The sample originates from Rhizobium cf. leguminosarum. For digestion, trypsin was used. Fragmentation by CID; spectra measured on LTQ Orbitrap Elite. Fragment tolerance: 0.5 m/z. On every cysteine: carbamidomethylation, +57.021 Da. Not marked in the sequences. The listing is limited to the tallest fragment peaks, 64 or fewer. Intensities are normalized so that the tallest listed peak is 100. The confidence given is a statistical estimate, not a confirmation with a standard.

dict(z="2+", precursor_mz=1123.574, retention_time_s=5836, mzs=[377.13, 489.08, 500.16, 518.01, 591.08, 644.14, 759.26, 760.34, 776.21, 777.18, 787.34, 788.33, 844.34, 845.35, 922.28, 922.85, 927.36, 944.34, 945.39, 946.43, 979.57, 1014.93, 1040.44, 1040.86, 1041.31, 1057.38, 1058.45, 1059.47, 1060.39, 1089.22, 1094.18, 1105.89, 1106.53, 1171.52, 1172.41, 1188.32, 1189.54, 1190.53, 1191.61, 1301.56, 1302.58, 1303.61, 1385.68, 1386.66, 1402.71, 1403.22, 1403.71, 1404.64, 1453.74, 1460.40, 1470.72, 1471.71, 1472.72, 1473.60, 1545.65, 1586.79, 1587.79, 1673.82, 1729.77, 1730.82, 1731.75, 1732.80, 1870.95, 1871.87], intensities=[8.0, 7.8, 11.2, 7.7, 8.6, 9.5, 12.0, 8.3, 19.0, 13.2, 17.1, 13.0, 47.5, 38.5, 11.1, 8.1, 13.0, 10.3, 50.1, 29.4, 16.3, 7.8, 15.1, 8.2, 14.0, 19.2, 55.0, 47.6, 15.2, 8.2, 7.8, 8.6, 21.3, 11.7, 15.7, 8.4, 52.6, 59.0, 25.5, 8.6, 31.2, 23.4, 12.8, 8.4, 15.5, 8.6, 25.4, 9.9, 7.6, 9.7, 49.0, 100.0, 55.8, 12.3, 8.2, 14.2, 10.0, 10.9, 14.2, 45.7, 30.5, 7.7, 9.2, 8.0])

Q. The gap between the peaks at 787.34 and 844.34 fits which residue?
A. The gap amounts to 57.00; the matching residue is glycine (G) at residue mass 57.02.

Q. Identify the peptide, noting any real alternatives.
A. AFANIGSDPALMLTGPVDVTEK, 0.99

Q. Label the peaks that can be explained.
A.
1058.45: y10
1189.54: y11
945.39: y9
1470.72: y14
844.34: y8
1302.58: y12
946.43: y9 isotope
1303.61: y12 isotope
1057.38: b11
776.21: b8
787.34: y7
1172.41: y11-NH3
1402.71: b14
1040.44: b11-NH3 or y10-H2O
1729.77: y17
927.36: b10-NH3 or y9-H2O
1385.68: b14-NH3
759.26: b8-NH3
1171.52: y11-H2O or b12-NH3
500.16: b5-NH3
944.34: b10
644.14: b7-NH3
591.08: y5
1301.56: b13
1386.66: b14-NH3 isotope
377.13: y3
489.08: a5
1014.93: y20 2+
1453.74: y14-NH3

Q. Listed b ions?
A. b8, b10, b11, b13 and b14.

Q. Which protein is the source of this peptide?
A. Acetyl-CoA acetyltransferase (A4A59_28895, A0A154IBY4, Rhizobium leguminosarum), residues 287 to 308 (not unique: other genes encoding it, 18).

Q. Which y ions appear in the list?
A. y3, y5, y7, y8, y9, y10, y11, y12, y14, y17 and y20.

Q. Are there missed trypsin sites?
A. Missed cleavages: none.